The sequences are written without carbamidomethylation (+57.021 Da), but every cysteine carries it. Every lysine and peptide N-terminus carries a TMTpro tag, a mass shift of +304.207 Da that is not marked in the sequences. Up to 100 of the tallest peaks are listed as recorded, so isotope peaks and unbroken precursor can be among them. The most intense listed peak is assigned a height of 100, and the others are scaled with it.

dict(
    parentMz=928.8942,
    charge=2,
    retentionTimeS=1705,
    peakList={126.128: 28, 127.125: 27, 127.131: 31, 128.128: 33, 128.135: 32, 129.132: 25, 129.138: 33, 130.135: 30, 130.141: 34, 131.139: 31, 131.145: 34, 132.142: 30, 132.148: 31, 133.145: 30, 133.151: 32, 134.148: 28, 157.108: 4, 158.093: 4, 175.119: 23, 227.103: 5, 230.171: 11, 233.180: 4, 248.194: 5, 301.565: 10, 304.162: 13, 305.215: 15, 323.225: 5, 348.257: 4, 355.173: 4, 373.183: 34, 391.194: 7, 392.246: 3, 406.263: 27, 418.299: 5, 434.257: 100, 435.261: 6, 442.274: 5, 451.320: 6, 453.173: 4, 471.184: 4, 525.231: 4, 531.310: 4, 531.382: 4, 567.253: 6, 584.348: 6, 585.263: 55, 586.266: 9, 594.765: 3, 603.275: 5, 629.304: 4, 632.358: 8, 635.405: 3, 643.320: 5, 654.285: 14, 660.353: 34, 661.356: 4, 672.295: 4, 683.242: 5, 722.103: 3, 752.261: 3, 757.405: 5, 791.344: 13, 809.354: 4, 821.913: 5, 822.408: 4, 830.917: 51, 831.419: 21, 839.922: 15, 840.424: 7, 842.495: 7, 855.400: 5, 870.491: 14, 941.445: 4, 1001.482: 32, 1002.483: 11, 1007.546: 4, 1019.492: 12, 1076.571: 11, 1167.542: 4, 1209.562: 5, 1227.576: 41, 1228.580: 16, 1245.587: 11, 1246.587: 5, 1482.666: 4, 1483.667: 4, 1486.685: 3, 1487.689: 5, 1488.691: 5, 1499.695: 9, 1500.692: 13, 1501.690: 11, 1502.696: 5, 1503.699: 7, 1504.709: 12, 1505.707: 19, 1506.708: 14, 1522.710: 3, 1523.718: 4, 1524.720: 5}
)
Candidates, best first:
  EPEPLHS[Phospho]PDS[Phospho]ER (confidence 99%)
Modifications: phosphorylation on S7 and phosphorylation on S10
Elemental formula: C66[13C]7H116N18[15N]2O32P2
Monoisotopic mass: 1855.7715 Da
Bonds covered: 9 of 11
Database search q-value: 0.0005
Protein's organism: Mus musculus
Order not fixed by the main ion series: P8-S10
Assigned peaks: 175.119 is y1, 304.162 is y2, 683.242 is y5, 434.257 is b1, 531.310 is b2, 660.353 is b3, 757.405 is b4, 870.491 is b5, 1007.546 is b6, 157.108 is y1-18, 158.093 is y1-17, 373.183 is y3-98, 585.263 is y5-98, 752.261 is y6-98, 1076.571 is b7-98, 406.263 is a1, 632.358 is a3, 842.495 is a5, 305.215 is whole tag, 126.128 is reporter ion, 127.125 is reporter ion, 127.131 is reporter ion, 128.128 is reporter ion, 128.135 is reporter ion, 129.132 is reporter ion, 129.138 is reporter ion, 130.135 is reporter ion, 130.141 is reporter ion, 131.139 is reporter ion, 131.145 is reporter ion, 132.142 is reporter ion, 132.148 is reporter ion, 133.145 is reporter ion, 133.151 is reporter ion, 134.148 is reporter ion, 435.261 is b1 13C, 586.266 is y5-98 13C, 661.356 is b3 13C

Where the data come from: Material from Mus musculus was analysed. Digest: trypsin. The instrument was Q Exactive HF, and the fragmentation method was HCD.